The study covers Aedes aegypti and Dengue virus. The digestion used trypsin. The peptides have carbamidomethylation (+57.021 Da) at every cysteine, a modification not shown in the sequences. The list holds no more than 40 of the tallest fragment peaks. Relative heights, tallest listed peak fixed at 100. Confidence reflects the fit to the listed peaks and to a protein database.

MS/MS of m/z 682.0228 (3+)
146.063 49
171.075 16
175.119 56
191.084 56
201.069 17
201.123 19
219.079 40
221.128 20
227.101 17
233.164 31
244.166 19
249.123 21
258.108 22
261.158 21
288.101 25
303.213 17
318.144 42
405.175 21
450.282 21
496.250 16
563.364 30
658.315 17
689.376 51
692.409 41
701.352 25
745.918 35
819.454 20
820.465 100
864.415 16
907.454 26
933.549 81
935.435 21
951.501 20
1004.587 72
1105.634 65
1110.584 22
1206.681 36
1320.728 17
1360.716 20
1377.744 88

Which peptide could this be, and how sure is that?
MSSTFIGNTTAIQELFKR
Probability: 98%

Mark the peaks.
- y6, 820.465
- y12, 1377.744
- y7, 933.549
- y8, 1004.587
- y9, 1105.634
- a2, 191.084
- y1, 175.119
- y12++, 689.376
- y5, 692.409
- b2, 219.079
- y10, 1206.681
- y13++, 745.918
- internal FI-CO, 233.164
- y4, 563.364
- b3-H2O, 288.101
- internal QE, 258.108
- internal FI, 261.158
- internal TF, 249.123
- y3, 450.282
- internal TF-CO, 221.128
- y12-NH3, 1360.716
- y14++, 819.454
- y11, 1320.728
- y2, 303.213
- b2-H2O, 201.069

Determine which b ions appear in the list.
b2.